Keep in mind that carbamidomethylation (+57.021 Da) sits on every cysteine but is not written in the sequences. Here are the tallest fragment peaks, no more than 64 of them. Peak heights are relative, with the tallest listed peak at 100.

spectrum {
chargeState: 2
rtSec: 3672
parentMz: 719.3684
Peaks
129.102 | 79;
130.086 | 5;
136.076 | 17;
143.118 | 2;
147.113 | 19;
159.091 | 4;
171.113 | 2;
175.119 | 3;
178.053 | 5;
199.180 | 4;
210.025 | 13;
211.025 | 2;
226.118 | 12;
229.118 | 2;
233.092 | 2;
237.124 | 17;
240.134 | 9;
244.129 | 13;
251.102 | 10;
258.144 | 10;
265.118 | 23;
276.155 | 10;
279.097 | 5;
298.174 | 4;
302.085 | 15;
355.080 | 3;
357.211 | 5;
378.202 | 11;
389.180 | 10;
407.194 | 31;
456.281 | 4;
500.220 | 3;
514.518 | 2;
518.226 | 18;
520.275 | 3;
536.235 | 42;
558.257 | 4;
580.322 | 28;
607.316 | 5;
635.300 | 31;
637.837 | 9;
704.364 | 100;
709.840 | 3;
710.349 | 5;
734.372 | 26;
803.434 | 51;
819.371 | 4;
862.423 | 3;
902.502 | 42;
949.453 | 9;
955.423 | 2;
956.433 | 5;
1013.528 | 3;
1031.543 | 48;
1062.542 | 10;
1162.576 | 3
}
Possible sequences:
1. YDKEVVPSIMEK	0.99
Modified residues: none
Elemental formula: C64H104N14O21S
Explained intensity: 78%
Backbone bonds with an ion: 11 of 11
From protein: Large ribosomal subunit protein uL5 (rplE, A0A3S6QMI5)
Organism: Liquorilactobacillus hordei
Precursor neutral mass: 1436.722 Da
Residues whose order the peaks leave open: none
Peak labels: 147.11 = y1+; 276.16 = y2+; 520.28 = y4+; 607.32 = y5+; 704.36 = y6+; 803.43 = y7+; 902.50 = y8+; 580.32 = y10++; 637.84 = y11++; 279.10 = b2+; 407.19 = b3+; 536.24 = b4+; 635.30 = b5+; 734.37 = b6+; 1031.54 = b9+; 1162.58 = b10+; 129.10 = y1-H2O+; 130.09 = y1-NH3+; 258.14 = y2-H2O+; 389.18 = b3-H2O+; 518.23 = b4-H2O+; 1013.53 = b9-H2O+; 251.10 = a2+; 229.12 = EV internal; 244.13 = DK internal; 298.17 = PSI internal; 357.21 = KEV internal; 456.28 = KEVV internal; 558.26 = PSIME internal; 136.08 = imm Y

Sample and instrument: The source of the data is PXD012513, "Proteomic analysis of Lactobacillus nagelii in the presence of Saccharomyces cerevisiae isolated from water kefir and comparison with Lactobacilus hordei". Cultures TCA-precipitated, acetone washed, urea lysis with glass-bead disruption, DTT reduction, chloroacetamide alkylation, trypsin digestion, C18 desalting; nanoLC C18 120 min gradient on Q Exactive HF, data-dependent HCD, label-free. Recorded for this sample: organism: Liquorilactobacillus hordei; strain: TMW 1.1822; material: whole culture cells; treatment: none (single culture); time: 10 hour; medium: water kefir medium. Protease for the digest: trypsin. The mass spectrometer used was Q Exactive HF, with HCD as the fragmentation method.